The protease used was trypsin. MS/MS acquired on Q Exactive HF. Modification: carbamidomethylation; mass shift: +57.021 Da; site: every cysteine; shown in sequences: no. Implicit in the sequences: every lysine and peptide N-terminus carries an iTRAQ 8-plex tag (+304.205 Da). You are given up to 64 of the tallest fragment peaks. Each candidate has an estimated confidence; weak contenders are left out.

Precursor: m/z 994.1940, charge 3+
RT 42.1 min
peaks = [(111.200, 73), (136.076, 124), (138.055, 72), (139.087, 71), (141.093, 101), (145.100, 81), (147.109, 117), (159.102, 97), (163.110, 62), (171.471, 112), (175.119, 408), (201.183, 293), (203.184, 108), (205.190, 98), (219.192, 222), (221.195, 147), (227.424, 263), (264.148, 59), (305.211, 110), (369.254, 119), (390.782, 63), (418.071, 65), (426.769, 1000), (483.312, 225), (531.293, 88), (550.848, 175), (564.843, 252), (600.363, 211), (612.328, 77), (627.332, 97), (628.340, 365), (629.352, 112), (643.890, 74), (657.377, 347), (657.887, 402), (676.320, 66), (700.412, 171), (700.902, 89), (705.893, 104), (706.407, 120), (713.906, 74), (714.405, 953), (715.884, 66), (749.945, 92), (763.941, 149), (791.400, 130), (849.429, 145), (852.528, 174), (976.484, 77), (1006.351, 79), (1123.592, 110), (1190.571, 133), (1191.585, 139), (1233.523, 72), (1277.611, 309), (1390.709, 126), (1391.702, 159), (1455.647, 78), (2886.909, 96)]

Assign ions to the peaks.
175.12 y1, 531.29 y5, 628.34 y6, 791.40 y7, 369.25 b1^2+, 852.53 b2, 426.77 b2^2+, 483.31 b3^2+, 564.84 b4^2+, 600.36 b5^2+, 657.38 b6^2+, 714.41 b7^2+, 763.94 b8^2+, 1190.57 y12-64, 1277.61 y13-64, 705.89 b7-17^2+, 136.08 Y immonium, 305.21 cleaved tag

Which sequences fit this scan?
{"KDLYANNVLSGGTTM(+15.99)YPGIADR": 0.99}

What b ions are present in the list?
b1, b2, b3, b4, b5, b6, b7 and b8.

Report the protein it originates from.
Actin alpha cardiac muscle 1 (A0A8C2QUN8), residues 330 to 351 (other genes whose proteins hold it: 3).

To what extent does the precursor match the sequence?
Using the theoretical m/z of 994.1935, one obtains an error of +0.5 ppm.

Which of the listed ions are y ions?
y1, y5, y6 and y7.